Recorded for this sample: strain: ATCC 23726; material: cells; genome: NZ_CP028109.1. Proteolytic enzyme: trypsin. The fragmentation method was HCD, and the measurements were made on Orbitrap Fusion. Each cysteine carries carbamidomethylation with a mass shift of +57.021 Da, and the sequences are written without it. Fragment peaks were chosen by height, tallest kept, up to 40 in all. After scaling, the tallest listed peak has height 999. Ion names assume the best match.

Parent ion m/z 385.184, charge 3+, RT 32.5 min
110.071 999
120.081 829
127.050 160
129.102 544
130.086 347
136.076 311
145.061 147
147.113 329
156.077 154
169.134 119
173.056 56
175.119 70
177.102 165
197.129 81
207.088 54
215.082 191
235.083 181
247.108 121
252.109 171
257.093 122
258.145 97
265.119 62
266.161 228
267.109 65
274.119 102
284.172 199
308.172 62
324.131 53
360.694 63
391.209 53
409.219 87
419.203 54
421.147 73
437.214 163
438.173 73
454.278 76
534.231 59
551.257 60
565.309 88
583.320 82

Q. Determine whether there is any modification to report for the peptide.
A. No reportable modification.

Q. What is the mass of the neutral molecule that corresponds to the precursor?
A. The calculation (m/z − 1.00728) × 3 returns 1152.530 Da.

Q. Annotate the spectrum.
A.
147.113  y(1)
284.172  y(2)
454.278  y(4)
583.320  y(5)
360.694  y(6)^2
173.056  b(2)
129.102  y(1)-18
130.086  y(1)-17
266.161  y(2)-18
565.309  y(5)-18
145.061  a(2)
252.109  int(NH)
267.109  int(HE)
308.172  int(GIH)
324.131  int(HEG)
437.214  int(HEGI)
438.173  int(NHEG)
110.071  immonium H
120.081  immonium F

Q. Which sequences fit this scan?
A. DGFNHEGIHK (99%)

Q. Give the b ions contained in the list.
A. b2.

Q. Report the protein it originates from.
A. Uncharacterized protein (HMPREF0397_0701, D5RBW6), residues 595 to 604.

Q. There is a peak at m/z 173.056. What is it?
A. Ion b(2) is the peak at m/z 173.056: the first 2 residues (DG), charge 1+.

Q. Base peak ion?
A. The signal at m/z 110.071 corresponds to immonium H, namely the immonium ion of histidine.